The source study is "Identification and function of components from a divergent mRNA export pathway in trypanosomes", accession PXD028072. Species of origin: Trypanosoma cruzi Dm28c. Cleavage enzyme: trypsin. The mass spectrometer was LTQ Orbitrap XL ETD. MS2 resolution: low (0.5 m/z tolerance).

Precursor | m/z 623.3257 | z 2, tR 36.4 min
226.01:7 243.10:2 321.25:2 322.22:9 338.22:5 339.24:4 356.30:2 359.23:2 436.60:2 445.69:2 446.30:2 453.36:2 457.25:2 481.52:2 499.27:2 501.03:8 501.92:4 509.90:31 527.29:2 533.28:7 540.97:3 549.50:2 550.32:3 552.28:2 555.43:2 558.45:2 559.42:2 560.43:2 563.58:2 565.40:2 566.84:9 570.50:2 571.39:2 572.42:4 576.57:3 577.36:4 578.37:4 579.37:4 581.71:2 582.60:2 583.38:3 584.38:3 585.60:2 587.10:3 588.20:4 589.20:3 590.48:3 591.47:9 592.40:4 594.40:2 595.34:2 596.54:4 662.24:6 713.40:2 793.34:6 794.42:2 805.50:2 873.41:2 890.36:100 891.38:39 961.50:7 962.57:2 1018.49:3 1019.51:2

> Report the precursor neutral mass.
M = (m/z − 1.00728) × 2 = 1244.637 Da.

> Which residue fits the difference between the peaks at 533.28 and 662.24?
The gap equals 128.96 and corresponds to glutamate (E), which has a residue mass of 129.04.

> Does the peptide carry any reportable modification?
Modifications to report: none.

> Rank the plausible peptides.
LNKPMENMLR
Confidence in the match: 99%
Could also be: none close

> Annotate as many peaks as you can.
| m/z | ion |
|---|---|
| 533.28 | y4 |
| 662.24 | y5 |
| 793.34 | y6 |
| 890.36 | y7 |
| 445.69 | y7++ |
| 1018.49 | y8 |
| 509.90 | y8++ |
| 566.84 | y9++ |
| 584.38 | b5 |
| 501.03 | y8-H2O++ |
| 338.22 | b3-H2O |
| 794.42 | y6 isotope |
| 891.38 | y7 isotope |
| 1019.51 | y8 isotope |

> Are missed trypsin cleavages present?
None present.

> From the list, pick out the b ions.
b5.

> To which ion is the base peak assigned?
The signal at m/z 890.36 corresponds to y7, namely the last 7 residues (PMENMLR), charge 1+.